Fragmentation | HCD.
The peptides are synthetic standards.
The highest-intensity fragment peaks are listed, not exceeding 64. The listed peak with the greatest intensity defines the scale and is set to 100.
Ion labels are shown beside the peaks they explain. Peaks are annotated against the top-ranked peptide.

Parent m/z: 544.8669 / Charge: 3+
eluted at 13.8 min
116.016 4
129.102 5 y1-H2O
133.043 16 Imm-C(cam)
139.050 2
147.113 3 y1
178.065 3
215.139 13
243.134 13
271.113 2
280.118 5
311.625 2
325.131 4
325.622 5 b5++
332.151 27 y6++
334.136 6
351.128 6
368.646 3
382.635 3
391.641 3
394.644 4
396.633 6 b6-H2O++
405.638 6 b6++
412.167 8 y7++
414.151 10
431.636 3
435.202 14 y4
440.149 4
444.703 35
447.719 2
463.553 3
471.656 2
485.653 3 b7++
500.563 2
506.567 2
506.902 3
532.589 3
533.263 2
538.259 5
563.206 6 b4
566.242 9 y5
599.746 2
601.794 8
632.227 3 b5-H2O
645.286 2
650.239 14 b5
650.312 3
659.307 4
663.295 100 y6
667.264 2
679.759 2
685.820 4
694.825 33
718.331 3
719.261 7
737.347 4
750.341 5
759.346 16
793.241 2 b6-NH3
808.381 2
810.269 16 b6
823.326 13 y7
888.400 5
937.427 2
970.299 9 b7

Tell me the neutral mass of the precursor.
1631.579 Da. Working: subtract the proton mass 1.00728 from the m/z, then multiply by 3.

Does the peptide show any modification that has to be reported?
Yes, the peptide bears carbamidomethylation on C3, carbamidomethylation on C4, carbamidomethylation on C6, carbamidomethylation on C7 and carbamidomethylation on C11.

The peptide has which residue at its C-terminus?
K = lysine.

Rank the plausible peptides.
KNC(+57.02)C(+57.02)SC(+57.02)C(+57.02)PMGC(+57.02)AK (confidence 0.99)

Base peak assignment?
The m/z 663.295 peak is y6, meaning the last 6 residues (PMGCAK), charge 1+.

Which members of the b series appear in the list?
b4, b5, b6 and b7.